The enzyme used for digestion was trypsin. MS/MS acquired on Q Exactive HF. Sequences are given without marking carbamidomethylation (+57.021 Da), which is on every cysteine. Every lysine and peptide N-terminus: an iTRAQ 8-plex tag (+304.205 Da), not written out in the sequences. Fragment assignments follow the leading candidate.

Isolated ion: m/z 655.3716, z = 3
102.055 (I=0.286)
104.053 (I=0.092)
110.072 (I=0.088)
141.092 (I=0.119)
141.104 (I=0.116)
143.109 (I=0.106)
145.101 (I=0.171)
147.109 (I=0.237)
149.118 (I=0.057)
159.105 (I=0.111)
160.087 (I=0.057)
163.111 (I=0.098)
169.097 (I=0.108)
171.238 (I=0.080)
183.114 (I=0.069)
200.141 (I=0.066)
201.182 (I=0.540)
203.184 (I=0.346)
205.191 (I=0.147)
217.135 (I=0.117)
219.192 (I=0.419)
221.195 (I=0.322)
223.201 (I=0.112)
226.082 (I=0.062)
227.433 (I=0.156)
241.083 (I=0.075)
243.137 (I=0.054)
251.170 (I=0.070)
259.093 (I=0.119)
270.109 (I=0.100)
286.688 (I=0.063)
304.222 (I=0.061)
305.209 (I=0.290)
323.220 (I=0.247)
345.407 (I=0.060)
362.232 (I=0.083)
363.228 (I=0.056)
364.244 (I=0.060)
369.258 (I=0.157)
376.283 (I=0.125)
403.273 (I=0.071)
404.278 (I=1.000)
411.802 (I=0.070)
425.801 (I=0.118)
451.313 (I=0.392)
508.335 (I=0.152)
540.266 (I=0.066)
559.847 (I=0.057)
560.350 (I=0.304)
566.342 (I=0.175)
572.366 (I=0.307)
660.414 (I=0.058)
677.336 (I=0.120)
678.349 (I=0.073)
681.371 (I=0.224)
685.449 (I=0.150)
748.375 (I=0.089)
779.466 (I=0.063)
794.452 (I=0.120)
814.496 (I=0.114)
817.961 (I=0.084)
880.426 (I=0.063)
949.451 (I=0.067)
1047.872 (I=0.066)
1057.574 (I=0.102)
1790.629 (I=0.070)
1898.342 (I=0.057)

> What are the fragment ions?
  102.055 immonium E
  305.209 intact tag
  376.283 a1
  404.278 b1
  451.313 y1
  540.266 internal PAIEE
  566.342 y2
  572.366 b3
  681.371 y3
  685.449 b4
  794.452 y4
  814.496 b5
  1057.574 b7

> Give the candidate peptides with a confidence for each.
  VPAIEENLLDDK: 99%